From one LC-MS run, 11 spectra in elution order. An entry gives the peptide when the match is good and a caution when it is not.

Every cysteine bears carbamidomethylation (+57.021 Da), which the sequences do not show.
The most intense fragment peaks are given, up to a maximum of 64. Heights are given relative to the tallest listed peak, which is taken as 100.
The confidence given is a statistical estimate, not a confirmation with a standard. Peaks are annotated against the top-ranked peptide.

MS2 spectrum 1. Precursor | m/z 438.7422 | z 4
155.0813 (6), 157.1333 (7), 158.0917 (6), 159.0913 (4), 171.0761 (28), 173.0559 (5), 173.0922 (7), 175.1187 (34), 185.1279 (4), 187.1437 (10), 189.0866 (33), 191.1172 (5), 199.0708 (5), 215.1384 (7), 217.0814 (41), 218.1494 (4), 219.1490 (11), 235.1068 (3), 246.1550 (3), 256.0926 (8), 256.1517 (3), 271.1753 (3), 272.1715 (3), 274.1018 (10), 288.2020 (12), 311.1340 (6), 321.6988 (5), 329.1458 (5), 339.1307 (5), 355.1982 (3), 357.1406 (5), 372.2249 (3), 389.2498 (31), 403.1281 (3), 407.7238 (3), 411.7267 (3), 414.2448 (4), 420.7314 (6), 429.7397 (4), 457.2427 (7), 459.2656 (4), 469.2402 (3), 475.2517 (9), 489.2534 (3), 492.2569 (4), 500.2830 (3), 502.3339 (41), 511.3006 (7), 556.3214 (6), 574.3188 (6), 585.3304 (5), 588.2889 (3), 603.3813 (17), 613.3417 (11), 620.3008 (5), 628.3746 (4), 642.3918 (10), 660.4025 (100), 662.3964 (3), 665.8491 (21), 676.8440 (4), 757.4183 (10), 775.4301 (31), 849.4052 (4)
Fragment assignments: {"175.12": "y1 +R", "459.27": "y4 +GQV", "556.32": "y5 +P", "613.34": "y6 +G", "665.85": "y12^2", "173.09": "b2 +TA", "158.09": "y1-NH3", "155.08": "b2-H2O"}
ID: TAFVPRPTEHGPGQVR isolated at M+3
Est. probability: 0.80

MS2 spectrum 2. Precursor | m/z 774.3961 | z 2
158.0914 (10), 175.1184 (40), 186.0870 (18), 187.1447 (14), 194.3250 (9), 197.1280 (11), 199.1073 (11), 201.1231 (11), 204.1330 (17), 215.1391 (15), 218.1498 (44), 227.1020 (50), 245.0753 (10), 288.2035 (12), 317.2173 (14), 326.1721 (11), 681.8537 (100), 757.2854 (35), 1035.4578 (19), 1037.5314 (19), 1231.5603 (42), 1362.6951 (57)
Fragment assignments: {"218.15": "y2 +AK", "317.22": "y3 +V", "1362.70": "y13", "681.85": "y13^2", "186.09": "b2 +AN", "1035.46": "b10", "1231.56": "b12 +PV", "201.12": "y2-NH3", "158.09": "a2", "197.13": "internal PV"}
ID: ANPEVNMVSAPVVAK and a sodium ion in place of a proton (+21.982 Da), position not fixed by the fragments
Est. probability: 0.40

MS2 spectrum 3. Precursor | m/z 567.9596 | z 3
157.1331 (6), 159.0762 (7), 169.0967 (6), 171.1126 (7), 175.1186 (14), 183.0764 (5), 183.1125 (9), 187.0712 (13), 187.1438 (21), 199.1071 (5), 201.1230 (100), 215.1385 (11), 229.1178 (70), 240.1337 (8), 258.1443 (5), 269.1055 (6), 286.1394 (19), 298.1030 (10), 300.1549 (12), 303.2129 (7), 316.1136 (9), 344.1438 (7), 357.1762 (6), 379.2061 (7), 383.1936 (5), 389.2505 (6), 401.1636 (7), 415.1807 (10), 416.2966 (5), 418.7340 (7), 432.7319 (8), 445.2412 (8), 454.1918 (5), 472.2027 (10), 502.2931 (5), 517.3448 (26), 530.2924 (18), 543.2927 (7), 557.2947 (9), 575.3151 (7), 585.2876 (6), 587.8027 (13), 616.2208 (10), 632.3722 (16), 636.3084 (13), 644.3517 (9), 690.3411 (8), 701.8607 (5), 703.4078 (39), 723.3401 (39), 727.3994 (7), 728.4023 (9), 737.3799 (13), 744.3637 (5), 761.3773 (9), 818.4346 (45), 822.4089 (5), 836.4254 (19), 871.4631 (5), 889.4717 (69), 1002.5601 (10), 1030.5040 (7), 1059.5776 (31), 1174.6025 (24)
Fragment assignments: {"175.12": "y1 +R", "379.21": "y3 +FG", "636.31": "y6 +GAE", "723.34": "y7 +S", "836.43": "y8 +L", "1030.50": "y10 +GH", "258.14": "b2 +KE", "557.29": "b5 +ELG", "727.40": "b7 +LG", "432.73": "b8^2 +H", "240.13": "b2-H2O", "728.40": "b7+i"}
ID: KEELGLGHLSGAEFGR isolated at M+2
Est. probability: 0.90
Modified residues: none
Theoretical neutral mass: 1698.8689 Da
Bonds covered: 9 of 15

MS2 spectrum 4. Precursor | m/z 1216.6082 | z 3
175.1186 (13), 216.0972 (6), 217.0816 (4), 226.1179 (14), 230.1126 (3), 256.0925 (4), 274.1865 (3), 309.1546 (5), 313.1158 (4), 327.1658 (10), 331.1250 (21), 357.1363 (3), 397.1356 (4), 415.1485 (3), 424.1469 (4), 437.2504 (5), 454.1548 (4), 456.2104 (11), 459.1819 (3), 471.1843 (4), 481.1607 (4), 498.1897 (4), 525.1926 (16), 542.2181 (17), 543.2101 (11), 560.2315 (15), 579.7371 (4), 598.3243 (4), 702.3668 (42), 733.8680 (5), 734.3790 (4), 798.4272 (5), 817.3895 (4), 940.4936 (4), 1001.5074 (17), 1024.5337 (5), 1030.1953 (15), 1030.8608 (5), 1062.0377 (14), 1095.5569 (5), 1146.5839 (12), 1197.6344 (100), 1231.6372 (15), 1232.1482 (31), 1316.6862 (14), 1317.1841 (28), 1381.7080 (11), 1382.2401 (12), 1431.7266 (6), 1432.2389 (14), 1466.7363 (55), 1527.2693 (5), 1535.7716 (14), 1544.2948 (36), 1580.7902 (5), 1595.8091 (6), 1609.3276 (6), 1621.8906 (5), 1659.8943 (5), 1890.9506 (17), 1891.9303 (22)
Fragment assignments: {"175.12": "y1 +R", "274.19": "y2 +V", "437.25": "y3 +Y", "702.37": "y5 +QH", "817.39": "y6 +D", "1001.51": "y8 +AL", "1197.63": "y10 +PV", "1466.74": "y13 +PGD", "733.87": "y13^2", "1146.58": "y22^2", "1231.64": "y24^2 +GL", "1316.69": "y26^2 +GL", "1431.73": "y28^2 +TE", "1544.29": "y30^2 +PQ", "216.10": "b2 +TN", "331.13": "b3 +D", "560.23": "b6 +TGA", "1535.77": "y30-NH3^2", "313.12": "b3-H2O", "415.15": "b4-NH3", "471.18": "b5-H2O", "542.22": "b6-H2O", "543.21": "b6-NH3", "217.08": "internal DT", "226.12": "internal PQ", "230.11": "internal QT", "309.15": "internal PQT-H2O", "327.17": "internal PQT", "456.21": "internal PQTE", "1232.15": "y24^2+i", "1317.18": "y26^2+i", "1432.24": "y28^2+i"}
ID: TNDTGAPQTEGLGLGLGGENGLKPGDPVALDQHYVR isolated at M+1
Est. probability: 0.90
Modified residues: none
Theoretical neutral mass: 3645.8023 Da
Bonds covered: 15 of 35

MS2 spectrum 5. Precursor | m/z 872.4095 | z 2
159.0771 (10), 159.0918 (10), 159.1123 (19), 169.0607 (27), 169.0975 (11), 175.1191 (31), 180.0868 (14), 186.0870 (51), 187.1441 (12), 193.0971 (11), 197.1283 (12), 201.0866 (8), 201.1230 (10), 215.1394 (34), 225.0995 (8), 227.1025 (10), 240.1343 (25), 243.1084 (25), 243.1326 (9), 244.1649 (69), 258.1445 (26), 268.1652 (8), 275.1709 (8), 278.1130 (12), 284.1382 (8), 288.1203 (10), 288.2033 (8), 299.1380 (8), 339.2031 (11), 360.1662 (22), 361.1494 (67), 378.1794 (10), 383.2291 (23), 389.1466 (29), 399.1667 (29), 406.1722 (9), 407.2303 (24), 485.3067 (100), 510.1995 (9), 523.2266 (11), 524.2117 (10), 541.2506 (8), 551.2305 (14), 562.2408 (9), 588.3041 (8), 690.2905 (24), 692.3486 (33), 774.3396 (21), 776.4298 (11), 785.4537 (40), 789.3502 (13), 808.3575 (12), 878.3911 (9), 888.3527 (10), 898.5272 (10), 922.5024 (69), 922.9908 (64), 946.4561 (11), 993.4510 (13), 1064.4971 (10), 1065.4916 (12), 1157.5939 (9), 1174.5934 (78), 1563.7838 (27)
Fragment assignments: {"275.17": "y2 +QK", "485.31": "y4 +PL", "776.43": "y6 +YQ", "1174.59": "y9 +PWD", "186.09": "b2 +QG", "243.11": "b3 +G", "406.17": "b4 +Y", "258.14": "y2-NH3", "169.06": "b2-NH3", "225.10": "b3-H2O", "389.15": "b4-NH3", "378.18": "a4", "278.11": "internal GGY", "339.20": "internal QPL", "399.17": "internal PWD", "690.29": "internal PWDYQ", "159.09": "imm W"}
ID: QGGYYPWDYQPLQK isolated at M+1
Est. probability: 0.99
Modified residues: none
Theoretical neutral mass: 1741.8100 Da
Bonds covered: 7 of 13

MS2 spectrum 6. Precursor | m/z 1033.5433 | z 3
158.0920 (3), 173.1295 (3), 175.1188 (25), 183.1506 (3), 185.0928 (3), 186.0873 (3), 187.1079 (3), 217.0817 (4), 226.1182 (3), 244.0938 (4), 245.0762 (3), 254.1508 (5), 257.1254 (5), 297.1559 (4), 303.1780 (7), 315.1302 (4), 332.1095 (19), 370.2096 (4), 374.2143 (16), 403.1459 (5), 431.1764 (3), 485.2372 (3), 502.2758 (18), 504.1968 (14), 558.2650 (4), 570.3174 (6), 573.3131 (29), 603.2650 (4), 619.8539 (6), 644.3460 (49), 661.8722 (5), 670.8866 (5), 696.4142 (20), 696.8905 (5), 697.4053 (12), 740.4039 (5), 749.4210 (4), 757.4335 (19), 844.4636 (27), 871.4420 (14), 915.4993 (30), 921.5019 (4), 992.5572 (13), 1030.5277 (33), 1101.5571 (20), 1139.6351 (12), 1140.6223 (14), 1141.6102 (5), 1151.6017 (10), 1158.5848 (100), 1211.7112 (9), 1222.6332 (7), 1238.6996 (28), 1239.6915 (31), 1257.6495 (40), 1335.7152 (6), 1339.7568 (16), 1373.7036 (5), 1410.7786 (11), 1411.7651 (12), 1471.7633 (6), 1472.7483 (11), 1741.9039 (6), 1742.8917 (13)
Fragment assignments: {"175.12": "y1 +R", "303.18": "y2 +Q", "374.21": "y3 +A", "502.28": "y4 +Q", "573.31": "y5 +A", "644.35": "y6 +A", "757.43": "y7 +I", "844.46": "y8 +S", "915.50": "y9 +A", "1030.53": "y10 +D", "1101.56": "y11 +A", "1158.58": "y12 +G", "1257.65": "y13 +V", "1471.76": "y15 +DV", "186.09": "b3 +AGG", "257.13": "b4 +A", "370.21": "b5 +L", "696.41": "b8 +GLR", "992.56": "b11 +PQA", "1139.64": "b12 +F", "570.32": "b12^2", "1238.70": "b13 +V", "619.85": "b13^2", "1339.76": "b14 +T", "1410.78": "b15 +A", "749.42": "b16^2 +S", "1741.90": "b18 +ED", "871.44": "b18^2", "485.24": "y4-NH3", "740.40": "y7-NH3", "661.87": "b14-NH3^2", "696.89": "b15-H2O^2", "158.09": "a3", "217.08": "internal SE", "226.12": "internal PQ", "244.09": "internal GAD", "245.08": "internal ED", "297.16": "internal PQA", "315.13": "internal GADA", "332.11": "internal SED", "403.15": "internal ASED", "431.18": "internal SEDV"}
ID: AGGALGLRPQAFVTASEDVVGADASIAAQAQR isolated at M+1
Est. probability: 0.99
Modified residues: none
Theoretical neutral mass: 3096.5952 Da
Bonds covered: 25 of 31

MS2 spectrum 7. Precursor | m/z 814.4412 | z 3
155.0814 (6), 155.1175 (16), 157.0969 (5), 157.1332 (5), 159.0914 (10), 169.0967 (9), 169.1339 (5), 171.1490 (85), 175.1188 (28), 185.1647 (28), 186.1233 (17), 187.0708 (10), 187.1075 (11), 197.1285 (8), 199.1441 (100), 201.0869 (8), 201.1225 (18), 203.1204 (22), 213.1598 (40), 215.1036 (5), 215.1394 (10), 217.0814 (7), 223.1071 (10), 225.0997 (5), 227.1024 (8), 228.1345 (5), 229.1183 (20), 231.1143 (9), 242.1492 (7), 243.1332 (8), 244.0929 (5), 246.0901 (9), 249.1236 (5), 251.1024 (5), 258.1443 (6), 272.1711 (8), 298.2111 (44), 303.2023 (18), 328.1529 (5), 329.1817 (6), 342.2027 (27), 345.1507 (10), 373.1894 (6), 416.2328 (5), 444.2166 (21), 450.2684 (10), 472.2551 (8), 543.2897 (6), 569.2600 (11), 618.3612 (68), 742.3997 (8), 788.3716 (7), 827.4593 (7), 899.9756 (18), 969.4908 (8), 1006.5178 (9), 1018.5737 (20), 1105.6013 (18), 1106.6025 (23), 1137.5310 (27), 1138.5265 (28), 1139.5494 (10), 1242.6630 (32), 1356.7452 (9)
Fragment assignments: {"303.20": "y3 +GVK", "450.27": "y4 +F", "618.36": "y6 +PA", "1018.57": "y9 +WTI", "1105.60": "y10 +S", "1242.66": "y11 +H", "899.98": "y17^2", "1006.52": "y19^2 +NV", "199.14": "b2 +VV", "298.21": "b3 +V", "543.29": "b5 +MN", "171.15": "a2", "157.10": "internal GV", "169.10": "internal PA", "185.16": "internal VI-CO", "187.07": "internal AD", "187.11": "internal DV-CO", "197.13": "internal TI-H2O", "201.12": "internal VT", "203.12": "internal VM-CO", "213.16": "internal VI", "215.10": "internal DV", "215.14": "internal TI", "225.10": "internal HS", "231.11": "internal VM", "244.09": "internal GAD", "246.09": "internal MN", "258.14": "internal VTG", "329.18": "internal VTGA", "472.26": "internal PAFGV", "159.09": "imm W", "1106.60": "y10+i"}
ID: VVVMNVTGADVIHSWTIPAFGVK isolated at M+1
Est. probability: 0.99
Modified residues: none
Theoretical neutral mass: 2439.2984 Da
Bonds covered: 11 of 22

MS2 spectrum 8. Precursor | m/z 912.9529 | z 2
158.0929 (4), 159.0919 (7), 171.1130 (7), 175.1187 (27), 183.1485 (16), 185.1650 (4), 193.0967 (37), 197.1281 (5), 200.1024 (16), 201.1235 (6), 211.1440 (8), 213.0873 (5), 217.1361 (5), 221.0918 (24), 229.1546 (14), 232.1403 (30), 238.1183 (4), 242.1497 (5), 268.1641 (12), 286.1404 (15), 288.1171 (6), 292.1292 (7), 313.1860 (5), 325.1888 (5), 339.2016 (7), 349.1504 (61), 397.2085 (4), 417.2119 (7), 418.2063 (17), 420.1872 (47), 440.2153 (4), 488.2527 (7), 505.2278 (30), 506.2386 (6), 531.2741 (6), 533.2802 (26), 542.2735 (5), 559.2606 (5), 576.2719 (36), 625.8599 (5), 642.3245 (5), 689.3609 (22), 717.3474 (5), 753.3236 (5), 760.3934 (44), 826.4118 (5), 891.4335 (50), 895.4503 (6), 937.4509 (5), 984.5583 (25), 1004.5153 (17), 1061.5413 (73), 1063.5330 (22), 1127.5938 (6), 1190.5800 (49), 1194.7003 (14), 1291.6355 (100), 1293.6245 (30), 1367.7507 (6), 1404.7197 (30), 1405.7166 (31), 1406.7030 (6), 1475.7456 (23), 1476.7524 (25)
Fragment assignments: {"175.12": "y1 +R", "232.14": "y2 +G", "418.21": "y4 +GE", "576.27": "y6 +AS", "689.36": "y7 +L", "760.39": "y8 +A", "891.43": "y9 +M", "1004.52": "y10 +L", "1061.54": "y11 +G", "531.27": "y11^2", "1190.58": "y12 +E", "1291.64": "y13 +T", "1404.72": "y14 +L", "1475.75": "y15 +A", "221.09": "b2 +GY", "349.15": "b3 +Q", "420.19": "b4 +A", "1406.70": "b14", "158.09": "y1-NH3", "193.10": "a2", "171.11": "internal GL", "200.10": "internal QA", "288.12": "internal TEG", "292.13": "internal YQ", "313.19": "internal QAL", "1405.72": "y14+i", "1476.75": "y15+i"}
ID: GYQALTEGLMALASGEGR isolated at M+1
Est. probability: 0.99
Modified residues: none
Theoretical neutral mass: 1822.8883 Da
Bonds covered: 14 of 17

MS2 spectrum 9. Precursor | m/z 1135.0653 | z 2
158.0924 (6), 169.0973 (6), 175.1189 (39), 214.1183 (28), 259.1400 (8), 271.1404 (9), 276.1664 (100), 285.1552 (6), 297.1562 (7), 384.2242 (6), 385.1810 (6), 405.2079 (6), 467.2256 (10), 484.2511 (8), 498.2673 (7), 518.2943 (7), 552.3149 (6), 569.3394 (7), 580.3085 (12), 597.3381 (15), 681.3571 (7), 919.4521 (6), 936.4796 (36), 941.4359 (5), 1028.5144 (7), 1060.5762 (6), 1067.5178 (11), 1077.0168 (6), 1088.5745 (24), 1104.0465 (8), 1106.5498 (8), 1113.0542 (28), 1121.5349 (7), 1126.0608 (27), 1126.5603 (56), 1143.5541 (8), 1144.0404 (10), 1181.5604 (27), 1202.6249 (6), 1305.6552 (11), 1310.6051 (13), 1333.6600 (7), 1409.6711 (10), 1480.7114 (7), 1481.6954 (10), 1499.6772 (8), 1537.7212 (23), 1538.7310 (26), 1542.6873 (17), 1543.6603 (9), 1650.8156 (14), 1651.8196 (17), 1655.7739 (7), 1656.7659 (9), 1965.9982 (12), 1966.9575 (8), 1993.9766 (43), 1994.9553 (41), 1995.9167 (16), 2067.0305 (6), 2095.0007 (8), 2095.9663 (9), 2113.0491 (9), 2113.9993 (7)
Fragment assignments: nothing assigned
ID: no peptide assigned

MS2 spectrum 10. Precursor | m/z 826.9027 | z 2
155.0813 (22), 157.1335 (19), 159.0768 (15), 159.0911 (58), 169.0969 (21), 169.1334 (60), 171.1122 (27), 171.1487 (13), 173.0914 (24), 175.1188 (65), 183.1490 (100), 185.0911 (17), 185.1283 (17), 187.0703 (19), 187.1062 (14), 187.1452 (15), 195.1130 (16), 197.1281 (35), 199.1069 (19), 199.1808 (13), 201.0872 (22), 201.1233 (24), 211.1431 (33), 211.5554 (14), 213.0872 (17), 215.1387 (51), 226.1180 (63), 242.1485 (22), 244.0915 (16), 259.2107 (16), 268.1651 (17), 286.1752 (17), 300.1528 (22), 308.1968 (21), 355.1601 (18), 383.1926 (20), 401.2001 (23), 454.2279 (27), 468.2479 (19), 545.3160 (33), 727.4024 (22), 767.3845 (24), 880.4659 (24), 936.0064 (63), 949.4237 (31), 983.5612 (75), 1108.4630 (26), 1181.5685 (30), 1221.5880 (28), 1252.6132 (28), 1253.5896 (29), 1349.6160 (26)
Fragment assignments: {"545.32": "y5", "767.38": "y7 +E[Cation:Na]A", "880.47": "y8 +L", "1181.57": "y11 +DDA", "1252.61": "y12 +A", "187.07": "b2 +AD", "300.15": "b3 +L", "401.20": "b4 +T", "1108.46": "b11", "1349.62": "b13 +LQ", "215.14": "y2-H2O", "286.18": "y3-H2O", "383.19": "b4-H2O", "454.23": "b5-H2O", "159.08": "a2"}
ID: ADLTADDALEALQATL plus a sodium ion in place of a proton (+21.982 Da), site not determined
Est. probability: 0.90

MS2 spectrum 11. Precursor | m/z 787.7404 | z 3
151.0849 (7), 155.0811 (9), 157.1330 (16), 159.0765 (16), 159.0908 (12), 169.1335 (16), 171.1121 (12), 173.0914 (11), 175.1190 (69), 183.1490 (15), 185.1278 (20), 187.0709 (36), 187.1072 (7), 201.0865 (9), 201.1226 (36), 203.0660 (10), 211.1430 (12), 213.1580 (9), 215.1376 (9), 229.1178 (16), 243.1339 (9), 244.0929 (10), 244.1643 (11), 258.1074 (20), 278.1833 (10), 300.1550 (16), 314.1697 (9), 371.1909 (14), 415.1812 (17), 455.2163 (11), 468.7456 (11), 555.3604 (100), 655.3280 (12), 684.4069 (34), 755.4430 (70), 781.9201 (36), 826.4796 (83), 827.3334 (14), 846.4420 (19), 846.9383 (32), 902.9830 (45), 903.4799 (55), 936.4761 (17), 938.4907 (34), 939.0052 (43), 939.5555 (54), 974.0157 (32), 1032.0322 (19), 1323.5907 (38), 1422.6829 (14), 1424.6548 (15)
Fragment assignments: {"175.12": "y1 +R", "555.36": "y5", "278.18": "y5^2", "684.41": "y6 +E", "755.44": "y7 +A", "826.48": "y8 +A", "939.56": "y9 +L", "846.44": "y17^2", "902.98": "y18^2 +L", "938.49": "y19^2 +A", "974.02": "y20^2 +A", "187.07": "b2 +AD", "300.16": "b3 +L", "415.18": "b4 +D", "1323.59": "b14", "159.08": "a2", "155.08": "internal TA-H2O", "157.13": "internal AL-CO", "171.11": "internal VA", "173.09": "internal TA", "185.13": "internal AL", "201.09": "internal AE", "201.12": "internal DL-CO", "213.16": "internal VL", "229.12": "internal DL", "258.11": "internal DAA", "371.19": "internal LDAA", "846.94": "y17^2+i", "903.48": "y18^2+i"}
ID: ADLDAALEAMTAAGVLAAEPVALR with a sodium ion in place of a proton (+21.982 Da); the site is not settled
Est. probability: 0.90

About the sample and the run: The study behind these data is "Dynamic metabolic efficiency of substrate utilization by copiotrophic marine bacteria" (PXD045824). Organisms in this study: Alteromonas macleodii and Ruegeria pomeroyi DSS-3. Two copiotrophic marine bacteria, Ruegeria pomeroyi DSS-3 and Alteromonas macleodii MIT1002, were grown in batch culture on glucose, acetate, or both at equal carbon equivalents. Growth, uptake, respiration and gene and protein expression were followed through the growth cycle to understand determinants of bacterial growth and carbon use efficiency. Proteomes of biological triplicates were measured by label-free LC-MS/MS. Sample details: strain: DSS-3; material: cells; medium: acetate. Digestion protease: trypsin. These spectra were measured on Orbitrap Fusion.